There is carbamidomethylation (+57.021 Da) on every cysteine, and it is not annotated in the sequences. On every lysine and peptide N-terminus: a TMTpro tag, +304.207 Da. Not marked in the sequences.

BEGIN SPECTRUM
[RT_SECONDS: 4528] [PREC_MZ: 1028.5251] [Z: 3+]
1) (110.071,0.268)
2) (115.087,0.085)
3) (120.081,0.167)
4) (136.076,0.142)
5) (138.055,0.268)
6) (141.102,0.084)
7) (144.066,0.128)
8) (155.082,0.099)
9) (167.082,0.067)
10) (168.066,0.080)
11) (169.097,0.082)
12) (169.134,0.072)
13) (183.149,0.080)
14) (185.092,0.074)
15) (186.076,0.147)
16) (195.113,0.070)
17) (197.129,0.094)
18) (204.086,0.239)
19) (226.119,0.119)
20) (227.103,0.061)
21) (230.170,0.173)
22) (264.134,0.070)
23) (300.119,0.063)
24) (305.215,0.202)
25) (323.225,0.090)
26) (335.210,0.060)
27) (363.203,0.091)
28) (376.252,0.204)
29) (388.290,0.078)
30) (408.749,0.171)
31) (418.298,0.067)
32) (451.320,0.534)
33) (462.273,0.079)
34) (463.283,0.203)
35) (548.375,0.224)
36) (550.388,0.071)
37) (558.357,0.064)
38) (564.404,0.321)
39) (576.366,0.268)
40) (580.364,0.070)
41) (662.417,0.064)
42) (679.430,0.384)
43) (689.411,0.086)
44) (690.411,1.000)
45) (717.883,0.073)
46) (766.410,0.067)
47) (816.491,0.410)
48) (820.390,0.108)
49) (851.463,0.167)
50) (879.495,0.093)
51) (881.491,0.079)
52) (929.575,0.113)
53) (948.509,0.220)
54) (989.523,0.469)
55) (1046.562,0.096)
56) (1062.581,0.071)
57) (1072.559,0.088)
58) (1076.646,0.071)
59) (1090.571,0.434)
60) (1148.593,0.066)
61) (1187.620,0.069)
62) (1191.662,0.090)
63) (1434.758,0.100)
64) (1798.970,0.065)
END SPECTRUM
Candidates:
  ASLNPSDTPPS[+79.9663]VVNEDFLHDLK | almost certain
Modifications: phosphorylation on S11
Calculated monoisotopic mass: 3082.5509 Da
Share of listed intensity explained: 68%
Order not shown by the fragments: P5-D7, P10-V13, N14-E15
Annotation:
110.07: H immonium
120.08: F immonium
167.08: int(PS-H2O)
185.09: int(PS)
195.11: int(PP)
300.12: int(PSD)
305.22: whole tag
376.25: b1+
408.75: y4++
451.32: y1+
463.28: b2+
548.38: a3+
558.36: b3-H2O+
564.40: y2+
576.37: b3+
662.42: a4+
679.43: y3+
690.41: b4+
717.88: y9++
816.49: y4+
851.46: y12-H3PO4++
929.58: y5+
948.51: y14-H3PO4++
989.52: b7+
1062.58: a8+
1072.56: b8-H2O+
1076.65: y6+
1090.57: b8+
1148.59: y18-H3PO4++
1187.62: b9+
1191.66: y7+
1434.76: y9+
1798.97: y13-H3PO4+

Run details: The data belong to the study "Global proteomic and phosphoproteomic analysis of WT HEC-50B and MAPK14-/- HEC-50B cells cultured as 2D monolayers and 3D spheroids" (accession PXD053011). The sample was taken from Homo sapiens. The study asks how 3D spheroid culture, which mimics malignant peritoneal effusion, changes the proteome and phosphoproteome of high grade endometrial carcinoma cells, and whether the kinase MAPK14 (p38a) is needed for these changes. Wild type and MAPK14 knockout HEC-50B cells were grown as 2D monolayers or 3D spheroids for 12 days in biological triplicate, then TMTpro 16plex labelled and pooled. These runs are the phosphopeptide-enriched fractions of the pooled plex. Sample conditions: strain: HEC-50B; material: cells; time: 12 days culture; extract: phosphopeptides (Fe-NTA enrichment); mixed conditions: wild type and MAPK14 knockout, 2D monolayer and 3D spheroid; fraction: 1. The sample was digested using trypsin. The mass spectrometer used was Orbitrap Exploris 480, with HCD as the fragmentation method.